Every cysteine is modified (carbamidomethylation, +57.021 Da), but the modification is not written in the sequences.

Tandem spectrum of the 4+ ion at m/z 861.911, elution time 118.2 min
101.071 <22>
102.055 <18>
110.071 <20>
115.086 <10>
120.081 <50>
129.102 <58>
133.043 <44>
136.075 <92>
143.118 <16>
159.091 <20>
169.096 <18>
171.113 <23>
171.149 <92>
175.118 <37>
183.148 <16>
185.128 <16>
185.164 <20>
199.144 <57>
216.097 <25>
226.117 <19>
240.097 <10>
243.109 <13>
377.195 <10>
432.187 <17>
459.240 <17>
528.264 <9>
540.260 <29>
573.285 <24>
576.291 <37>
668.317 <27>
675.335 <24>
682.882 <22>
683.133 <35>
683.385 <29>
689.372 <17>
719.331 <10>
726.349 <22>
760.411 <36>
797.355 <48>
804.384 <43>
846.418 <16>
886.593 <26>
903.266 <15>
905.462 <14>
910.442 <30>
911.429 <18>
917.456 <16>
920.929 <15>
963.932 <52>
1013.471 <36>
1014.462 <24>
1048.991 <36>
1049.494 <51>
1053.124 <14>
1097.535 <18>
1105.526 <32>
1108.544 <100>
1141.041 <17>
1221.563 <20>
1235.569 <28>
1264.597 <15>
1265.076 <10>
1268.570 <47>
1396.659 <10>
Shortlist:
1) VVYGGGAAEISCALAVSQEADKCPTLEQYAMR 99%
Modifications: only the fixed ones
Elemental formula: C146H234N40O50S3
Matched intensity: 62%
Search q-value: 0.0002
Fragment matches: 175.118 y(1)+, 377.195 y(3)+, 540.260 y(4)+, 668.317 y(5)+, 797.355 y(6)+, 910.442 y(7)+, 1108.544 y(9)+, 1268.570 y(10)+, 1396.659 y(11)+, 963.932 y(16)++, 1013.471 y(17)++, 1048.991 y(18)++, 1105.526 y(19)++, 1141.041 y(20)++, 1264.597 y(22)++, 199.144 b(2)+, 675.335 b(8)+, 804.384 b(9)+, 917.456 b(10)+, 1235.569 b(13)+, 171.149 a(2)+, 143.118 internal AV-CO, 171.113 internal AV, 185.128 internal AL, 216.097 internal SQ, 243.109 internal GGGA, 432.187 internal ISCA, 101.071 immonium Q, 102.055 immonium E, 133.043 immonium C(cam), 136.075 immonium Y, 1049.494 y(18)++ 13C

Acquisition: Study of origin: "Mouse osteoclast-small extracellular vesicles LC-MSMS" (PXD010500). The sample derives from Mus musculus. Sample details: strain: RAW264.7; material: small extracellular vesicles from maturing osteoclasts; treatment: RANKL 100 ng/mL and M-CSF 10 ng/mL; medium: alpha-MEM with 10% FBS; extract: 100,000 g pellet, tryptic digest. The protease here was trypsin. MS/MS acquired on Q Exactive.